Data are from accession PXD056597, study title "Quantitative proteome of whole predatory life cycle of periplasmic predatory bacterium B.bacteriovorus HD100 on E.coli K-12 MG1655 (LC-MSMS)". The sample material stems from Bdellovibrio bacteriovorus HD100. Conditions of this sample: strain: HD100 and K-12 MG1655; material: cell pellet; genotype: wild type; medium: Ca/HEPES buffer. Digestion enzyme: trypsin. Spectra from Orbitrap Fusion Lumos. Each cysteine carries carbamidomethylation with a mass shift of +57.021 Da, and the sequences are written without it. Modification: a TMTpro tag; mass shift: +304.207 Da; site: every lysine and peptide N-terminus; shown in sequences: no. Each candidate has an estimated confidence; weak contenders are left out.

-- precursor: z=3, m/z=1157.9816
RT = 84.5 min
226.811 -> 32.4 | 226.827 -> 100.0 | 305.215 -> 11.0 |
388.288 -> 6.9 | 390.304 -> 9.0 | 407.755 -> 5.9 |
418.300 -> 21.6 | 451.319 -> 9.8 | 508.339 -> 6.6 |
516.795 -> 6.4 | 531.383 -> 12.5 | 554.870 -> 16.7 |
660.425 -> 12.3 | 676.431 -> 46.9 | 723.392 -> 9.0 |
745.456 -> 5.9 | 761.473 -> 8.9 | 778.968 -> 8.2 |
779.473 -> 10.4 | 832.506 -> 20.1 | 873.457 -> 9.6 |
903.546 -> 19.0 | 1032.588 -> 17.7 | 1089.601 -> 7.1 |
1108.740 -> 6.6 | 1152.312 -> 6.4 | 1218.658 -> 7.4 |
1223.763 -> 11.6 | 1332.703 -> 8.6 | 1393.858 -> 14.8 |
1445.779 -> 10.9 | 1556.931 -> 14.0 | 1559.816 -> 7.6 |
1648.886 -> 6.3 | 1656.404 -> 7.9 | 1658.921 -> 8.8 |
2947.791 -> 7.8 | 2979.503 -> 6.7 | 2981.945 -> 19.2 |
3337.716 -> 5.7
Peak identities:
ion	m/z
y1+	451.319
y2+	508.339
y4+	676.431
y5+	1108.740
y5++	554.870
y6+	1223.763
y8+	1393.858
y9+	1556.931
y9++	778.968
b1+	418.300
b2+	531.383
b3+	660.425
b4+	761.473
b5+	832.506
b6+	903.546
b7+	1032.588
b8+	1089.601
b9+	1218.658
b10+	1332.703
b11+	1445.779
b12+	1559.816
a1+	390.304
precursor-NH3+++	1152.312
whole tag	305.215
y9++ 13C	779.473
Ranked matches:
* IIETAAEGENINWAVYGLDKPAGK 0.99
Modified residues: only the fixed ones
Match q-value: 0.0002
From protein: DUF4340 domain-containing protein (Bd1026, Q6MP40)
Protein positions: 96-119
Species: Bdellovibrio bacteriovorus
Residues the ladder does not order: W13-V15, G17-L18, P21-A22